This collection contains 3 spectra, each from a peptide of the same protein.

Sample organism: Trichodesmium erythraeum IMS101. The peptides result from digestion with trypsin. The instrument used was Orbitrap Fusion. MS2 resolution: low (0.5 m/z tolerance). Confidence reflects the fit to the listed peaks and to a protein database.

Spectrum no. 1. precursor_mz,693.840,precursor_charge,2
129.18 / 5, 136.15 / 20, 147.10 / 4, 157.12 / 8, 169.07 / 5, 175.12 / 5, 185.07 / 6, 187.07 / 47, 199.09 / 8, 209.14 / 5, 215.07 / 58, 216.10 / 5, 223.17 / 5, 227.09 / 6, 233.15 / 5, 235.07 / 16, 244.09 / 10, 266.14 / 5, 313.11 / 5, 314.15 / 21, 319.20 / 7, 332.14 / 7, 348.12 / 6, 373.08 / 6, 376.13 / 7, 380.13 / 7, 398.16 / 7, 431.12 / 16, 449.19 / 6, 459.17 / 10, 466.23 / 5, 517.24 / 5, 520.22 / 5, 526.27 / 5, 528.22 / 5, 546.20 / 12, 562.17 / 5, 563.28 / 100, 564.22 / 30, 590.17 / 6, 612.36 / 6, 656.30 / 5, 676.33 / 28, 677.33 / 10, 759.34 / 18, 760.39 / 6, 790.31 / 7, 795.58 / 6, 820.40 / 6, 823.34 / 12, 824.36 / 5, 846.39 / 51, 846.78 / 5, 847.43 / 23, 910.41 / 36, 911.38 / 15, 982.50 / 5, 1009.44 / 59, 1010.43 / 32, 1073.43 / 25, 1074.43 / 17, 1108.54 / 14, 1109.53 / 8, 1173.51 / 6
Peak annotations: 175.12 [y1], 319.20 [y3], 466.23 [y4], 563.28 [y5], 676.33 [y6], 823.34 [y7], 910.41 [y8], 1073.43 [y9], 215.07 [b2], 314.15 [b3], 824.36 [b7], 157.12 [y1-H2O], 459.17 [b4-H2O], 187.07 [a2], 546.20 [b5-H2O or y5-NH3], 136.15 [immonium Y], 677.33 [y6 13C], 911.38 [y8 13C], 1074.43 [y9 13C]
Peptide: DVVYSM(ox)LPFSGR
Confidence: high, 99%

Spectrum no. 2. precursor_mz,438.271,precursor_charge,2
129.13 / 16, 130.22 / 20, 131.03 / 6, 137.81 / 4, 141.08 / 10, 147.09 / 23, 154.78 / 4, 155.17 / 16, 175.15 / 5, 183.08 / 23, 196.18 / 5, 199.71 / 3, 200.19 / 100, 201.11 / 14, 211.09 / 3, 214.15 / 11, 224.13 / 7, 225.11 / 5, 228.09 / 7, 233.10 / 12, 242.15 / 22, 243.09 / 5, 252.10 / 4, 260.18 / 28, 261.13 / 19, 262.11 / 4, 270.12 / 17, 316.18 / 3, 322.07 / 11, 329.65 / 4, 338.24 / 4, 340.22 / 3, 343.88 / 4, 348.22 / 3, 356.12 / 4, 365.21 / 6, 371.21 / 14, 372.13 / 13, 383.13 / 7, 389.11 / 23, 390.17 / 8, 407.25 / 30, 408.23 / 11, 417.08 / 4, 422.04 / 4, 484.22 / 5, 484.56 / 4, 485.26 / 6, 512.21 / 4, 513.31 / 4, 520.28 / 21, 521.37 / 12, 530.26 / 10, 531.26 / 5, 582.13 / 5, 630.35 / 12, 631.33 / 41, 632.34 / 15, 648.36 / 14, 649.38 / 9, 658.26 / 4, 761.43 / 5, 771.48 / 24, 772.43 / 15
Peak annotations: 147.09 [y1], 260.18 [y2], 407.25 [y3], 520.28 [y4], 648.36 [y5], 761.43 [y6], 228.09 [b2], 356.12 [b3], 129.13 [y1-H2O], 242.15 [y2-H2O], 631.33 [y5-NH3], 211.09 [b2-NH3], 338.24 [b3-H2O], 200.19 [a2], 408.23 [y3 13C], 632.34 [y5-NH3 13C]
Peptide: NIQLFLK
Confidence: high, 99%

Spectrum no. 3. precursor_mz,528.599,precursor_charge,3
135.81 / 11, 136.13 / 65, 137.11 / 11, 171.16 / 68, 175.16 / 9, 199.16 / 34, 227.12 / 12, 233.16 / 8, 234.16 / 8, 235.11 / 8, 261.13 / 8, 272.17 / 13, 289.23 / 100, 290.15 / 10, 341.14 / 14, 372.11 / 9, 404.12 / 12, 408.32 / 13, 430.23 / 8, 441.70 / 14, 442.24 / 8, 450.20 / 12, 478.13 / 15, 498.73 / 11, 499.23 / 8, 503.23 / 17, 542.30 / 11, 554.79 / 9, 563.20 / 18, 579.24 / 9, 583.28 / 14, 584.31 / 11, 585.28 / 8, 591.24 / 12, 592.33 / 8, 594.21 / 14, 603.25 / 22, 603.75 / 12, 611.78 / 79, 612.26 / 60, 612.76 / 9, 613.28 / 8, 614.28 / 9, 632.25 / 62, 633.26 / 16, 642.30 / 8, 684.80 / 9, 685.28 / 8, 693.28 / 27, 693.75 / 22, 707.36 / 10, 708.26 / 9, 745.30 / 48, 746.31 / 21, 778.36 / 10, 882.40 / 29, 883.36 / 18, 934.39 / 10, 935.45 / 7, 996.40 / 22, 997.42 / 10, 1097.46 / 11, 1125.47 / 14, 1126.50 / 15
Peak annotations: 175.16 [y1], 289.23 [y2], 404.12 [y3], 503.23 [y4], 632.25 [y5], 745.30 [y6], 882.40 [y7], 441.70 [y7(2+)], 996.40 [y8], 498.73 [y8(2+)], 1125.47 [y9], 563.20 [y9(2+)], 611.78 [y10(2+)], 693.28 [y11(2+)], 199.16 [b2], 591.24 [b10(2+)], 614.28 [y5-H2O], 685.28 [b6-NH3], 171.16 [a2], 136.13 [immonium Y], 633.26 [y5 13C], 746.31 [y6 13C], 883.36 [y7 13C], 997.42 [y8 13C]
Peptide: VVYPENHIEVDNR
Confidence: high, 99%

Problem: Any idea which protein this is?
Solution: Sulfotransferase (Tery_1487, Q115P9).

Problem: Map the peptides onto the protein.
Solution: VVYPENHIEVDNR (44-56), NIQLFLK (131-137), DVVYSMLPFSGR (483-494).

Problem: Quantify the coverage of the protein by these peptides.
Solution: Coverage 5% (32/612 residues).